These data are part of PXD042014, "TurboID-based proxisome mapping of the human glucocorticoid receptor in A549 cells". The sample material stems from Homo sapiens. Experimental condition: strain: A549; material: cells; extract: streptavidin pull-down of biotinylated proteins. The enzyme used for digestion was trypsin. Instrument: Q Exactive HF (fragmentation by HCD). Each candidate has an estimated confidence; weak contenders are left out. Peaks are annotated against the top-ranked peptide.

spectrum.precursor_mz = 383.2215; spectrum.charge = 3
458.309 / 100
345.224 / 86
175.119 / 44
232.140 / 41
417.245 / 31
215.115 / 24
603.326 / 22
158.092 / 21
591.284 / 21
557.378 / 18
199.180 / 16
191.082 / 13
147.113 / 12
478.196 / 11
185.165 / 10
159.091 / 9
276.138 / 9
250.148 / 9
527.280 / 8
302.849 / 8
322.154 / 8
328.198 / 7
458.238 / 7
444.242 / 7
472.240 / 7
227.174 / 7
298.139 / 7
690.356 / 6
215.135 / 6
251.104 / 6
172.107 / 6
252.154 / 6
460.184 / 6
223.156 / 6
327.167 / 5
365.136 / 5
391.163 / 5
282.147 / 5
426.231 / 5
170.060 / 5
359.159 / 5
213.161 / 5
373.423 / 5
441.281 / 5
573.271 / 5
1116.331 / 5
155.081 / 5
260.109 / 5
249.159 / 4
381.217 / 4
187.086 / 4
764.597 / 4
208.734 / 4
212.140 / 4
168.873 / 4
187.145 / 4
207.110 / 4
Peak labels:
458.309: y4
345.224: y3
175.119: y1
232.140: y2
215.115: y2-NH3
158.092: y1-NH3
591.284: b5
557.378: y5
199.180: int LL-CO
478.196: b4
185.165: int LV-CO
276.138: b2
527.280: b5-CH4SO
328.198: y3-NH3
444.242: int KDSL
227.174: int LL
690.356: b6
460.184: b4-H2O
327.167: b3-CH4SO
391.163: b3
213.161: int LV
441.281: y4-NH3
573.271: b5-H2O
212.140: b2-CH4SO
Hits: {"M[+15.9949]KDSLVLLGR": "99%"}
PTMs: oxidation on M1
Formula: C49H90N14O15S
Calculated monoisotopic mass: 1146.6431 Da
Intensity explained: 67%
From protein: Probable cytosolic iron-sulfur protein assembly protein CIAO1 (CIAO1, O76071)
Organism: Homo sapiens
Precursor neutral mass: 1146.643 Da
Order taken from the database: M1-K2